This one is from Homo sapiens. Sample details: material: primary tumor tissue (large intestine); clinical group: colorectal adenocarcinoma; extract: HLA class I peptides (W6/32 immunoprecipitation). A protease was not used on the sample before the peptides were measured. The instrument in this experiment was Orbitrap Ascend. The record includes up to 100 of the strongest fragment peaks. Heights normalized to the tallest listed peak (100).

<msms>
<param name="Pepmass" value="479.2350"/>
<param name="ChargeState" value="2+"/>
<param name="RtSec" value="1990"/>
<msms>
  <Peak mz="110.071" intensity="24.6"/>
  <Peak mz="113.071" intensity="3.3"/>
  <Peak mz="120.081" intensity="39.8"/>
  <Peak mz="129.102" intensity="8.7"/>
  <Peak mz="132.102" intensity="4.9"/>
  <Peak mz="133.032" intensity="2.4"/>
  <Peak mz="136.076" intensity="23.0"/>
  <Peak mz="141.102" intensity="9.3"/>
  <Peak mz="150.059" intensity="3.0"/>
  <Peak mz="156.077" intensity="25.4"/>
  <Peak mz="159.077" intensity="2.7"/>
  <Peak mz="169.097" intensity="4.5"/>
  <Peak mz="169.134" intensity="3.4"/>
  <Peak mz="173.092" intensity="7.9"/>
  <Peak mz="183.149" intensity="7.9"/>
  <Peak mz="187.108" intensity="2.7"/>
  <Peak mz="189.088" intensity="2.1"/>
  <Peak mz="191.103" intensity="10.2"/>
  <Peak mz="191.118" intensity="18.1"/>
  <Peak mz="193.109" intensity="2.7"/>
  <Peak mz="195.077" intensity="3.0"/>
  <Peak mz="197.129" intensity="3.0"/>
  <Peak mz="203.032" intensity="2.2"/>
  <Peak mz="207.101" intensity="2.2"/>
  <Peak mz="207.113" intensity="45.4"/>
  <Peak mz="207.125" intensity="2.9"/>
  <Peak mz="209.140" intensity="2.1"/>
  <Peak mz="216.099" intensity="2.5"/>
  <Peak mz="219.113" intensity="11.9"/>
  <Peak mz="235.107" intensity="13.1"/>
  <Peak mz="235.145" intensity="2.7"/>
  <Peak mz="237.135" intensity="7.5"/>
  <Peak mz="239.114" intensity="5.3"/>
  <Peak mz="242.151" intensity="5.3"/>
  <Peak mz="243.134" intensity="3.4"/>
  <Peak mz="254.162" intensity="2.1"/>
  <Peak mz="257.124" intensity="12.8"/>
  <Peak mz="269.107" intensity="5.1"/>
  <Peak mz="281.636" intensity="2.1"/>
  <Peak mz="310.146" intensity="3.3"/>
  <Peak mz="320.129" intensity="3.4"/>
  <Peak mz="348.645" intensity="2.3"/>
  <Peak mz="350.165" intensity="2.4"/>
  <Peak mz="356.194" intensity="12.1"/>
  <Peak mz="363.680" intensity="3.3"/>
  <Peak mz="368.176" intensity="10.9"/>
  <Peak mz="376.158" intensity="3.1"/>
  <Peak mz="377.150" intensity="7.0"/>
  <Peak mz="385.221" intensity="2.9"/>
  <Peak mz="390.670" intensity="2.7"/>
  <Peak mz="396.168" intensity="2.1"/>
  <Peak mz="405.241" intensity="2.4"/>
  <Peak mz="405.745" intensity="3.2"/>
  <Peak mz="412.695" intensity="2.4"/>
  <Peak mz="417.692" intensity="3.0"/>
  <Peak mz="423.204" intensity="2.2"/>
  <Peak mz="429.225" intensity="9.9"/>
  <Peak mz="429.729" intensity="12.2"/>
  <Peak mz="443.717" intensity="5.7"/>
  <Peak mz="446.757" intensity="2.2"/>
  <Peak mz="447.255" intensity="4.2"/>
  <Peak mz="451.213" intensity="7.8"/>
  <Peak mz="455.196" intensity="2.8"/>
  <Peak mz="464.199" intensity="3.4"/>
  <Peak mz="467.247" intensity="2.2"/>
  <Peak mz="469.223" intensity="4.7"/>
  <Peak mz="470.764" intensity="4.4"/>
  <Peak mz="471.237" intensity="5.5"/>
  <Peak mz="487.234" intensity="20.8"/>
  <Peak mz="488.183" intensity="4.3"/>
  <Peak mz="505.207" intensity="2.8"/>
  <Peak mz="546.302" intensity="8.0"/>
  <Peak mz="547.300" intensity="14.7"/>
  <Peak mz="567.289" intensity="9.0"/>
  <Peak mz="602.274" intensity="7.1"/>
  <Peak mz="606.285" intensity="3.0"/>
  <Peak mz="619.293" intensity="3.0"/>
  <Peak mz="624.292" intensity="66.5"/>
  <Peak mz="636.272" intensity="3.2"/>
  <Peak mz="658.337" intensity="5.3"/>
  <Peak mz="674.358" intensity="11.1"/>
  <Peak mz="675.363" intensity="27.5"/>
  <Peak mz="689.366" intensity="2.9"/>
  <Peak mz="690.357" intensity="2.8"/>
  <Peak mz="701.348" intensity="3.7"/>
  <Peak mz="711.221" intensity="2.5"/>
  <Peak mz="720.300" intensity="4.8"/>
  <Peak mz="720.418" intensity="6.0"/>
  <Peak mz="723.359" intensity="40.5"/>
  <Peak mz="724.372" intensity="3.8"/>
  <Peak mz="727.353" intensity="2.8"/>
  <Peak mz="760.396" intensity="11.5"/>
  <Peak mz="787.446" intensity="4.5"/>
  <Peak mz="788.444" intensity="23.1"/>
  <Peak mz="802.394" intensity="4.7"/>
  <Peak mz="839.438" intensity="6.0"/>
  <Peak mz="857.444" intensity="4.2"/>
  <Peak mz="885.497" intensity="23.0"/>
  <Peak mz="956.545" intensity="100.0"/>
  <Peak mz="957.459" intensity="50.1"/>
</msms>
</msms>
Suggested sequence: AYVHMVTH (99%)
PTMs: none
Monoisotopic mass: 956.4538 Da
Precursor error: +1.7 ppm
Bond coverage: 7 of 7
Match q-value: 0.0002
Species: Homo sapiens
Observed mass: 956.455 Da
Residues the ladder does not order: none
What each peak is: 156.077 [y1], 257.124 [y2], 356.194 [y3], 487.234 [y4], 624.292 [y5], 723.359 [y6], 443.717 [y7(2+)], 235.107 [b2], 471.237 [b4], 602.274 [b5], 701.348 [b6], 802.394 [b7], 239.114 [y2-H2O], 469.223 [y4-H2O], 606.285 [y5-H2O], 207.113 [a2], 957.459 [prec], 368.176 [VHM internal], 467.247 [VHMV internal], 110.071 [immonium H], 136.076 [immonium Y]